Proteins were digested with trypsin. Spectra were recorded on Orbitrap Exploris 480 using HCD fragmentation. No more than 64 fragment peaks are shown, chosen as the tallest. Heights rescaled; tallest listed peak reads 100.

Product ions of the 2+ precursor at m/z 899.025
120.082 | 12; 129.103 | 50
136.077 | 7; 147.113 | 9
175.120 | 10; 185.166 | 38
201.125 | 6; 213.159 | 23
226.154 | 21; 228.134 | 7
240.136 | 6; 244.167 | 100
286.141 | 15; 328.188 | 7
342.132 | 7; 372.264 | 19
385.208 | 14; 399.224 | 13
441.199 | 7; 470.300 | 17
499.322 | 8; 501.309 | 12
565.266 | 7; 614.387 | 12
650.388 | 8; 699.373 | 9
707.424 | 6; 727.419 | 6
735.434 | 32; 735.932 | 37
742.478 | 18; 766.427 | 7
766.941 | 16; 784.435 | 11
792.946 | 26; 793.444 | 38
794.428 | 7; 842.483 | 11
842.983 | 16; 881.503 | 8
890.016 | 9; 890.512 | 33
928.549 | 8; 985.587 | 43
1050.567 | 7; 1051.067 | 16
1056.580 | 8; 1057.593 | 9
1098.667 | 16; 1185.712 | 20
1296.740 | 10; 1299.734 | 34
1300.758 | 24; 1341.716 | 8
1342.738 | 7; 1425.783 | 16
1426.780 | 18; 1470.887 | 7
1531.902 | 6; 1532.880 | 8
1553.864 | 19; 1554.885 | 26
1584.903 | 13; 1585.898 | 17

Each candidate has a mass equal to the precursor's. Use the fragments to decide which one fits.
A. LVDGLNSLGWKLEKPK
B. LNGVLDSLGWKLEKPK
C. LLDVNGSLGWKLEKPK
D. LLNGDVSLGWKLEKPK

A fits best. b and y ion matches: 22 for A, 16 for B, 15 for C and 15 for D.

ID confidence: 99%
Marked peaks:
* 129.103 = y1-H2O
* 147.113 = y1
* 185.166 = a2
* 201.125 = int(SL)
* 213.159 = b2
* 226.154 = y2-H2O
* 228.134 = int(LN)
* 244.167 = y2
* 286.141 = int(DGL)
* 328.188 = b3
* 372.264 = y3
* 385.208 = b4
* 501.309 = y4
* 614.387 = y5
* 699.373 = b7
* 735.434 = y13++
* 735.932 = y13++ M+1
* 742.478 = y6
* 784.435 = y14-NH3++
* 792.946 = y14++
* 793.444 = y14++ M+1
* 794.428 = b8-H2O
* 842.483 = y15++
* 842.983 = y15++ M+1
* 890.016 = precursor-H2O++
* 890.512 = precursor-NH3++
* 928.549 = y7
* 985.587 = y8
* 1098.667 = y9
* 1185.712 = y10
* 1296.740 = b12
* 1299.734 = y11
* 1425.783 = b13
* 1426.780 = b13 M+1
* 1553.864 = b14
* 1584.903 = y14
* 1585.898 = y14 M+1